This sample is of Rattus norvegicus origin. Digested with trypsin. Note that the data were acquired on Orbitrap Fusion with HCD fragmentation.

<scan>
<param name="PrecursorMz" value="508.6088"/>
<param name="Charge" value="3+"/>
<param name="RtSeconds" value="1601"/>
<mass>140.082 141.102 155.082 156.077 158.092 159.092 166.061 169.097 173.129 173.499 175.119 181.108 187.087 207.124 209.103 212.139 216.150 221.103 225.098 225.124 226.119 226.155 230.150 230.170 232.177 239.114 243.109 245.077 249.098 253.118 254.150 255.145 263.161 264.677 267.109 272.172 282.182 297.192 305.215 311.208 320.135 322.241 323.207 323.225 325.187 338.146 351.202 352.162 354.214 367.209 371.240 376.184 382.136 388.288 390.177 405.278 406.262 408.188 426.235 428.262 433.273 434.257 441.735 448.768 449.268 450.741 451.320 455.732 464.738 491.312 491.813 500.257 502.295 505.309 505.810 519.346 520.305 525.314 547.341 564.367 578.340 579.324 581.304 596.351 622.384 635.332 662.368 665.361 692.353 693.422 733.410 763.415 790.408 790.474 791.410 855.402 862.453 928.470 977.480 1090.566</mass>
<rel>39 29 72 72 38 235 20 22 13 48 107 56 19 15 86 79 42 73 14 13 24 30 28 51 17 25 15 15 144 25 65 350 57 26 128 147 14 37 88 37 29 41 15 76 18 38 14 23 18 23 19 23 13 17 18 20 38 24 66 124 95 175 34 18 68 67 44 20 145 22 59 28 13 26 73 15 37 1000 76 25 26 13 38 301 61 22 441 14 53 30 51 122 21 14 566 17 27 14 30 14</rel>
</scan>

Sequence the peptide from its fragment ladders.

The precursor sits at m/z 508.6088 with charge 3+, so the neutral mass is 1522.805 Da.

Reading from the C-terminal end, the y series starts at water plus a proton (19.018):
y1 175.119: +156.101 = R
y2 272.172: +97.053 = P
y3 371.240: +99.068 = V
y4 428.262: +57.022 = G
y5 525.314: +97.052 = P
y6 596.351: +71.037 = A
y7 733.410: +137.059 = H
y8 862.453: +129.043 = E
y9 977.480: +115.027 = D
y10 1090.566: +113.086 = L/I
Last y -> MH+ (whole peptide): 433.25 = E with the terminal +304.21

b series | from N-terminus | start H+ (1.007):
b1 434.257: +433.250 = E with the terminal +304.21
b2 547.341: +113.084 = L/I
b3 662.368: +115.027 = D
b4 791.410: +129.042 = E
b5 928.470: +137.060 = H

The spectrum is assigned to (+304.21)-EIDEHAPGVPR, calculated mass 1522.806 Da. The steps do not tell L from I, so the letters chosen there are not shown by the ladders.

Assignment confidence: high, 99%
Peak assignments: int. AP-CO = 141.102; int. PG = 155.082; y1-NH3 = 158.092; int. AP = 169.097; y1 = 175.119; int. HA-CO = 181.108; int. HA = 209.103; int. APG = 226.119; int. EH-CO = 239.114; int. DE = 245.077; int. EH-H2O = 249.098; int. PGV = 254.150; y2-NH3 = 255.145; y5^2+ = 263.161; int. EH = 267.109; y2 = 272.172; whole tag = 305.215; int. EHA-H2O = 320.135; int. APGV = 325.187; int. EHA = 338.146; int. PGVP = 351.202; y3-NH3 = 354.214; y7^2+ = 367.209; y3 = 371.240; int. DEH = 382.136; a1 = 406.262; y4 = 428.262; b1 = 434.257; b5-H2O^2+ = 455.732; b5^2+ = 464.738; b6^2+ = 500.257; a2 = 519.346; y5 = 525.314; b2 = 547.341; y6-NH3 = 579.324; y6 = 596.351; b3 = 662.368; y7 = 733.410; a4 = 763.415; b4 = 791.410; y8 = 862.453; b5 = 928.470; y9 = 977.480; y10 = 1090.566